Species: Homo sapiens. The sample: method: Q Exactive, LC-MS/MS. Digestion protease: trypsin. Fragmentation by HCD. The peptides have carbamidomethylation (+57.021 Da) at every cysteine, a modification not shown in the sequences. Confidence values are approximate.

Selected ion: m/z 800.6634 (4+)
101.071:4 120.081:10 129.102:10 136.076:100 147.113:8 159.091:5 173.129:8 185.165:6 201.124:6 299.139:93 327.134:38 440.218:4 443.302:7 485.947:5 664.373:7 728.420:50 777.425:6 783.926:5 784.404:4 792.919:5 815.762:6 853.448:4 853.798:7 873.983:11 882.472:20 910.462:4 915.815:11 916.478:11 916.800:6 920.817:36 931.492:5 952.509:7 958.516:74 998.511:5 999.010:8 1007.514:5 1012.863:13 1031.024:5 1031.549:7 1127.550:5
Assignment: YYLDSLDRIGAADYQPTEQDILRTRVK, 0.99
Error: -2.0 ppm
Bonds covered: 13 of 26
Measured neutral mass: 3198.624 Da
Ion assignments: [(101.071, "Imm-Q"), (129.102, "y1-18"), (136.076, "Imm-Y"), (147.113, "y1"), (173.129, "int(SL-28)"), (201.124, "int(SL)"), (299.139, "a2"), (327.134, "b2"), (440.218, "b3"), (443.302, "y7^2+"), (485.947, "y12^3+"), (728.420, "y12^2+"), (777.425, "y20^3+"), (783.926, "y13-17^2+"), (815.762, "y21^3+"), (853.448, "y22^3+"), (873.983, "y14^2+"), (882.472, "y23^3+"), (920.817, "y24^3+"), (931.492, "y15^2+"), (958.516, "y25^3+"), (1012.863, "y26^3+"), (1031.024, "y18^2+")]